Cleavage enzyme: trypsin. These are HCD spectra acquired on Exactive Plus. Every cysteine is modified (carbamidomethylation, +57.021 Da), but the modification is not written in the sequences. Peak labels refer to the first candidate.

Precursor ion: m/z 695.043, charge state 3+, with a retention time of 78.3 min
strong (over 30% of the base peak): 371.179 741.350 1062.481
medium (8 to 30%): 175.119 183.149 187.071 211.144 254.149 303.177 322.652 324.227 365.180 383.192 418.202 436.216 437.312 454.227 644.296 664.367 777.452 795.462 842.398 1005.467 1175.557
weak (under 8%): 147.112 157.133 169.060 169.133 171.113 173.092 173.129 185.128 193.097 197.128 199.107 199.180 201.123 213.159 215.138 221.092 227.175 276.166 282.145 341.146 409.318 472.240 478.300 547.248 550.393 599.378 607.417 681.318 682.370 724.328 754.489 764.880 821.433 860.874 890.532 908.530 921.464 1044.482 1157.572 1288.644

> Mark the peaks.
* 175.119 = y1
* 303.177 = y3
* 418.202 = y4
* 547.248 = y5
* 644.296 = y6
* 322.652 = y6++
* 741.350 = y7
* 371.179 = y7++
* 842.398 = y8
* 1005.467 = y9
* 1062.481 = y10
* 1175.557 = y11
* 1288.644 = y12
* 187.071 = b2
* 472.240 = b5
* 682.370 = b7
* 795.462 = b8
* 908.530 = b9
* 724.328 = y7-NH3
* 1044.482 = y10-H2O
* 1157.572 = y11-H2O
* 169.060 = b2-H2O
* 282.145 = b3-H2O
* 383.192 = b4-H2O
* 454.227 = b5-H2O
* 664.367 = b7-H2O
* 777.452 = b8-H2O
* 890.532 = b9-H2O
* 171.113 = internal GI
* 173.092 = internal TA
* 183.149 = internal PL-CO
* 193.097 = internal GY-CO
* 197.128 = internal IT-H2O
* 199.107 = internal TP
* 199.180 = internal LL-CO
* 211.144 = internal PL
* 215.138 = internal IT
* 221.092 = internal GY
* 227.175 = internal LL
* 324.227 = internal PLL
* 437.312 = internal PLLI
* 550.393 = internal PLLIL
* 607.417 = internal PLLILG

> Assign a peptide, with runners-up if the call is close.
EGITAPLLILGYTPPEDAGR
P(correct): 99%

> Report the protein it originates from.
Alanine racemase (Moth_2167, Q2RGI3), residues 73 to 92 (other genes whose proteins hold it: 2).